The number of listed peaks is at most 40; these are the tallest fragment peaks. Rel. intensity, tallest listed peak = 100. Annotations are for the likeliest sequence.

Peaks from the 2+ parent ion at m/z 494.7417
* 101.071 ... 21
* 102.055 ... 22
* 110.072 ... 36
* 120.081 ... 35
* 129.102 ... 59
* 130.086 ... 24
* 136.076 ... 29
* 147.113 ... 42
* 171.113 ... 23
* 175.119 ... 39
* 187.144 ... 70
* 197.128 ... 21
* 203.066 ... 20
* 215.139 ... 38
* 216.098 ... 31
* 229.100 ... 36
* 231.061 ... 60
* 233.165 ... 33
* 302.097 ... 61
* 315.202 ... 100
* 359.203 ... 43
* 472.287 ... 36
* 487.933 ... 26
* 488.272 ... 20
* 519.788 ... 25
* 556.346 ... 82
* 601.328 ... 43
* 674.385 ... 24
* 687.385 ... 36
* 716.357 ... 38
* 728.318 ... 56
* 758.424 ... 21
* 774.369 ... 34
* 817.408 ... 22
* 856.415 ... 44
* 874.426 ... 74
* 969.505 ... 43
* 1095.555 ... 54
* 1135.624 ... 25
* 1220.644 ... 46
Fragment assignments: 147.113 (y1) | 315.202 (y3) | 556.346 (y6) | 687.385 (y7) | 758.424 (y8) | 231.061 (b2) | 302.097 (b3) | 129.102 (y1-H2O) | 130.086 (y1-NH3) | 856.415 (y9-NH3) | 203.066 (a2)
Possible peptides:
1) DDAMAAVPAK: 0.99
Modifications: none | Monoisotopic mass: 987.4695 Da | Error: -0.7 ppm | Intensity explained: 34% | From protein: Protein diaphanous homolog 1 (DIAPH1, O60610) | Species: Homo sapiens | Neutral mass: 987.469 Da | Residues the ladder does not order: A5-V7, P8-A9

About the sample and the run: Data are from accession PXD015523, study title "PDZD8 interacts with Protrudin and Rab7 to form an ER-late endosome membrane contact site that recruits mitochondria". The sample was sourced from Homo sapiens. Recorded for this sample: strain: HCT116; material: cells; treatment: DSP crosslinking; extract: immunoprecipitation, on-bead tryptic digest. enzyme=trypsin. The peptides were measured on Q Exactive Plus. The peak lists were processed by MaxQuant, which moves fragments of known charge to their 1+ m/z.